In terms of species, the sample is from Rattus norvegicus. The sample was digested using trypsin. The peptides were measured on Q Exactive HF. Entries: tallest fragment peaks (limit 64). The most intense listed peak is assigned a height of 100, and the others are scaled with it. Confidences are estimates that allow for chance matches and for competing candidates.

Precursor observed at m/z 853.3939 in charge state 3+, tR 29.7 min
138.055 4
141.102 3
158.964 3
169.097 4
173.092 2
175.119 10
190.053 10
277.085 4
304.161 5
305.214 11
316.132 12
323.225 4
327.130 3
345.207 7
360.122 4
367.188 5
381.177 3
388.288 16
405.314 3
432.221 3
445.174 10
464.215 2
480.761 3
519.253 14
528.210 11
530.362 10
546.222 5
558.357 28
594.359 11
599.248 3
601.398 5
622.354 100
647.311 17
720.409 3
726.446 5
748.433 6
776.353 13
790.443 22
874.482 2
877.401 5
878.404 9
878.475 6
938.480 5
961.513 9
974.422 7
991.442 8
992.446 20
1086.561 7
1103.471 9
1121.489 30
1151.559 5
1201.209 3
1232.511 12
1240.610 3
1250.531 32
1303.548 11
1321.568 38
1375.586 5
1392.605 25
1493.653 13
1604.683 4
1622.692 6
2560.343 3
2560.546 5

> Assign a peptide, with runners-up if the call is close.
[+42.0106]-M[+15.9949]K[+304.2071]PAM[+15.9949]ETAAEENTEQSQER - almost certain, 99%

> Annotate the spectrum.
175.119 (y1) | 304.161 (y2) | 432.221 (y3) | 519.253 (y4) | 647.311 (y5) | 776.353 (y6) | 877.401 (y7) | 991.442 (y8) | 190.053 (b1) | 622.354 (b2) | 790.443 (b4) | 974.422 (y8-NH3) | 1232.511 (y10-NH3) | 1303.548 (y11-NH3) | 558.357 (b2-CH4SO) | 726.446 (b4-CH4SO) | 594.359 (a2) | 316.132 (internal-PAM[+15.9949]) | 445.174 (internal-PAM[+15.9949]E) | 546.222 (internal-PAM[+15.9949]ET) | 601.398 (internal-K[+304.2071]PA) | 748.433 (internal-K[+304.2071]PAM[+15.9949]) | 305.214 (cleaved tag)

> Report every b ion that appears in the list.
b1, b2 and b4.

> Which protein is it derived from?
Neuronal membrane glycoprotein M6-b (Gpm6b, Q9JJK1), residues 1 to 19 (other genes whose proteins hold it: 1).

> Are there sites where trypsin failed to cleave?
The peptide contains none.

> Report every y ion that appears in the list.
y1, y2, y3, y4, y5, y6, y7 and y8.